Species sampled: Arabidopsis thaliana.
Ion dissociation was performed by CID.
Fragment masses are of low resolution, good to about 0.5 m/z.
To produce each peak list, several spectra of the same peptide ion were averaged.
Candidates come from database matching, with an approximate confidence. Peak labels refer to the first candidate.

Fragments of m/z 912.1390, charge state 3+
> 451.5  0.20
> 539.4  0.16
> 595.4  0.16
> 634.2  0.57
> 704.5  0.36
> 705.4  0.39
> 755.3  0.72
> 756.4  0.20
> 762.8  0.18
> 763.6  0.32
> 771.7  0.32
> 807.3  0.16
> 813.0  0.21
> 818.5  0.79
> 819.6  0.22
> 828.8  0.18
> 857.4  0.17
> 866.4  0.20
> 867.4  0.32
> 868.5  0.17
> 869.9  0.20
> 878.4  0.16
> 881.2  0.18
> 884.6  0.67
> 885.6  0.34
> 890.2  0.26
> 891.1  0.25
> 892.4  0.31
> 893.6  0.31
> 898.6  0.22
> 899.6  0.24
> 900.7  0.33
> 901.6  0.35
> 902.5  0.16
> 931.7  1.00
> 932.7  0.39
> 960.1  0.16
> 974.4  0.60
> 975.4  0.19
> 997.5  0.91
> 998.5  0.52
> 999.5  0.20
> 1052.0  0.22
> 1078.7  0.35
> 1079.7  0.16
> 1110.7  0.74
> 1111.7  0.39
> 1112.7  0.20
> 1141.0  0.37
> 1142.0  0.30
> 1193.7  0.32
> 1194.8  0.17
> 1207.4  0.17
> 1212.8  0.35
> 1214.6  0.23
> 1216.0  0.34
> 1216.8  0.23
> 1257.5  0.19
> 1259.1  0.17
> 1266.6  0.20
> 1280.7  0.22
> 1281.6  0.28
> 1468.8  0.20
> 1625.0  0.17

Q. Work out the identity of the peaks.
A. 931.7: b6 | 997.5: y8 | 818.5: b5 | 1110.7: y9 | 755.3: y6 | 884.6: y7 | 634.2: y11^2+ | 998.5: y8 M+1 | 1111.7: y9 M+1 | 932.7: b6 M+1 | 705.4: b4 | 1078.7: b7 | 885.6: y7 M+1 | 771.7: y13^2+ | 763.6: b11^2+ | 1193.7: b8 | 819.6: b5 M+1 | 1280.7: b20^2+ | 813.0: b12^2+ | 1468.8: b10 | 1266.6: y11 | 756.4: y6 M+1 | 869.9: b13^2+ | 828.8: y14^2+ | 1625.0: b12 | 1194.8: b8 M+1 | 539.4: y4 | 1079.7: b7 M+1

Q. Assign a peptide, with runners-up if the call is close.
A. [+304.2054]-SLEALIFDC[+57.0215]DGVILESENLHR
Reliability: 99%

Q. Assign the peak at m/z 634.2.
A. The signal at m/z 634.2 corresponds to y11^2+, namely the last 11 residues (GVILESENLHR), charge 2+.

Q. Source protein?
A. Haloacid dehalogenase-like hydrolase domain-containing protein At4g39970 (At4g39970, Q680K2), residues 62 to 82.